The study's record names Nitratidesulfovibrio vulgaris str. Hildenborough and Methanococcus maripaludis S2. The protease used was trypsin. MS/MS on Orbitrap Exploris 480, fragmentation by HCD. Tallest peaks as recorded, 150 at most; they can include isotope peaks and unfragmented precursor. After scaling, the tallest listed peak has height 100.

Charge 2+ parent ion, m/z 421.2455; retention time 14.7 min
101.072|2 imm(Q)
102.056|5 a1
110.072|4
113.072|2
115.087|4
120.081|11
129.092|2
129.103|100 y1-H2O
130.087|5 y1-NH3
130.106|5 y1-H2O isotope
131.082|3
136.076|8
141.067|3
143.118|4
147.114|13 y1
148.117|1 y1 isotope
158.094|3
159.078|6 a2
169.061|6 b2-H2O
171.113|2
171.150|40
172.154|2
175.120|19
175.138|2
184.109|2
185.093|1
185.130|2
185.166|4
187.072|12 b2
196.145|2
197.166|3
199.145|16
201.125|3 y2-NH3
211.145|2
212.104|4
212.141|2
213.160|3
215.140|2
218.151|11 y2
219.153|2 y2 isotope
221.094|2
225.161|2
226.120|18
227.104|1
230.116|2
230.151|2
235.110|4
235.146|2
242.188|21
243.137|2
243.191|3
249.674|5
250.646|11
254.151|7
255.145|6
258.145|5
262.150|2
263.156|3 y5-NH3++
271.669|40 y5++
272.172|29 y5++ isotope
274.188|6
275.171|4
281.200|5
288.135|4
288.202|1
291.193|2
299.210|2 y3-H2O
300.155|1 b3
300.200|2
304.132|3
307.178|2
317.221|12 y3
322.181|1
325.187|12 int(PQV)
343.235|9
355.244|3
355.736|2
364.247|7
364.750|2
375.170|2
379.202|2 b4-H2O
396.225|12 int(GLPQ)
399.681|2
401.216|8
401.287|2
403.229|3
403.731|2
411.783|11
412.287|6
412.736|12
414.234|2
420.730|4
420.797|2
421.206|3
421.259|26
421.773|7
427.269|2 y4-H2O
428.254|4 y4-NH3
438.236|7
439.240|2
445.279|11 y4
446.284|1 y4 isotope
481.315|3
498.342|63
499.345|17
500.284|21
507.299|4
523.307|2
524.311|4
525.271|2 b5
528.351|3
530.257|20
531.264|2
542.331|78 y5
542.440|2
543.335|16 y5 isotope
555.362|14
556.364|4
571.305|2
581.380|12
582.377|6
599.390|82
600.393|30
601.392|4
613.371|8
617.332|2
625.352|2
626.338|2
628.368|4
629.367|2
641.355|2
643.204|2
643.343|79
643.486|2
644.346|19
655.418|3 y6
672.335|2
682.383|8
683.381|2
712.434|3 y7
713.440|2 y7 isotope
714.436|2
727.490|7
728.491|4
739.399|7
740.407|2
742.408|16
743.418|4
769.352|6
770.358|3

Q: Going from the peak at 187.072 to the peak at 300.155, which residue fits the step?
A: The distance between the peaks is 113.083, which fits the residue mass of leucine or isoleucine (L/I), 113.084.

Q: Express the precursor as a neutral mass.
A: Taking the proton mass 1.00728 off the m/z and then multiplying by 2 gives 840.476 Da.

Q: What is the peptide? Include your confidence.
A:
* EGLPQVAK (0.99)

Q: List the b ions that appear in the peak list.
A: b2, b3 and b5.

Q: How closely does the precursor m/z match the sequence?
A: Calculated m/z: 421.2425; error: +7.0 ppm.